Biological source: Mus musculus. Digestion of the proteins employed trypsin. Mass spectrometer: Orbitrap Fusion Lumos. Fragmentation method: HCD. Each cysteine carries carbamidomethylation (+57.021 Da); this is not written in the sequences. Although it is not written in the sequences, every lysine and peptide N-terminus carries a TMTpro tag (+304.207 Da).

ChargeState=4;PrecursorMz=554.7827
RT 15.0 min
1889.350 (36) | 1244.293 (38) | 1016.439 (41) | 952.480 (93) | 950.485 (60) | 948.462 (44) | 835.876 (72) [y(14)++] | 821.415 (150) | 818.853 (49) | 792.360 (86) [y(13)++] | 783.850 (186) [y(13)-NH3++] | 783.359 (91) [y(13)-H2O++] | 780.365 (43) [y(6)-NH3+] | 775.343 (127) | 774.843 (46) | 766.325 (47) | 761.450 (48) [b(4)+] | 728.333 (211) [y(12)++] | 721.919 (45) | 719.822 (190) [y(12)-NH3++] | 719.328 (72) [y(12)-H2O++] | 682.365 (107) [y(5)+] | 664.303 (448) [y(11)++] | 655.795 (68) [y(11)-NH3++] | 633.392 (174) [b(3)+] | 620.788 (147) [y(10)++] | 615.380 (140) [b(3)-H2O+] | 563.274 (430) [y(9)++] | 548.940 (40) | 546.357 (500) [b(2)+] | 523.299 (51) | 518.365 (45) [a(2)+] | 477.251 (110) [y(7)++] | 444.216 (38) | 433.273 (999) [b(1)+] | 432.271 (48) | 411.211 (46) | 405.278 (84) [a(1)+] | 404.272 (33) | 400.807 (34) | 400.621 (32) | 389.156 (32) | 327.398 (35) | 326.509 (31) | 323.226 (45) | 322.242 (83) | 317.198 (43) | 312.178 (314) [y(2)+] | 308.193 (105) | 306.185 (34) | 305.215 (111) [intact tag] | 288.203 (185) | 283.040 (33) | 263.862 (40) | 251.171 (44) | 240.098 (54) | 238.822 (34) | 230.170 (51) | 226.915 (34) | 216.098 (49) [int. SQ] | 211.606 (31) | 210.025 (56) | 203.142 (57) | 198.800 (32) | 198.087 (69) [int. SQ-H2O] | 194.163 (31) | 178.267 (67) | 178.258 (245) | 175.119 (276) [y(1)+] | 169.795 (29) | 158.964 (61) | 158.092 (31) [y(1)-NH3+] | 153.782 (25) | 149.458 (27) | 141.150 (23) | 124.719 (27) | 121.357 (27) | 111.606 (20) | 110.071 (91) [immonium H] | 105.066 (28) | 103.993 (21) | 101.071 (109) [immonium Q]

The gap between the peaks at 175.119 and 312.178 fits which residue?
A gap of 137.059 fits histidine (H), residue mass 137.059.

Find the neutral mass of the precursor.
2215.102 Da, which is the difference m/z − 1.00728 multiplied by 4.

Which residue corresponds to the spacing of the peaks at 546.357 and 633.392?
The step is 87.035; serine (S) has residue mass 87.032 and matches it.

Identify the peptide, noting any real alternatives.
1. QLSQQSDGDRDLQEHR: 99%